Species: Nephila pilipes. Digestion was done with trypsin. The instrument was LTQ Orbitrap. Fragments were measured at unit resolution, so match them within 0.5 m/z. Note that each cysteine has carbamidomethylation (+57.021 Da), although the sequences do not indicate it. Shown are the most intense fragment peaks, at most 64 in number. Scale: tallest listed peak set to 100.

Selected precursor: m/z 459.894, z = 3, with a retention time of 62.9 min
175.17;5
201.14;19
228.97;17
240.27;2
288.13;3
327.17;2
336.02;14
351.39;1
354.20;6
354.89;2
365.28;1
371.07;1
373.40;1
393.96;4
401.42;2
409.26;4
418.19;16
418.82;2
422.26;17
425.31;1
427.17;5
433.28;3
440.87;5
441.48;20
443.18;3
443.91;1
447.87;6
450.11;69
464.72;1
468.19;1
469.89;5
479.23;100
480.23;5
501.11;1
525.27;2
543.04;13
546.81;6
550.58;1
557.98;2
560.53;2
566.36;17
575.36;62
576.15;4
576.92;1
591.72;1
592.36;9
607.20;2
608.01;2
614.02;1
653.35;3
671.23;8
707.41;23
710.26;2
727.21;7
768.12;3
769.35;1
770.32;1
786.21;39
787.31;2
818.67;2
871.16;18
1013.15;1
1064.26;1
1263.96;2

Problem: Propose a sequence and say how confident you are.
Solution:
1. DLGSGLQDLGGSMK | very high

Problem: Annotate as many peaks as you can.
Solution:
a2 201.14
b2 228.97
y5^2 240.27
b7^2 336.02
y7^2 354.20
b8^2 393.96
y8-H2O^2 409.26
y8^2 418.19
y4 422.26
b9-H2O^2 441.48
b9^2 450.11
b10-H2O^2 469.89
y5 479.23
y5 M+1 480.23
b6-H2O 525.27
b6 543.04
y11^2 546.81
y12-H2O^2 566.36
y12^2 575.36
y6 592.36
b13-H2O^2 607.20
b7-H2O 653.35
b7 671.23
y7 707.41
b8 786.21
b8 M+1 787.31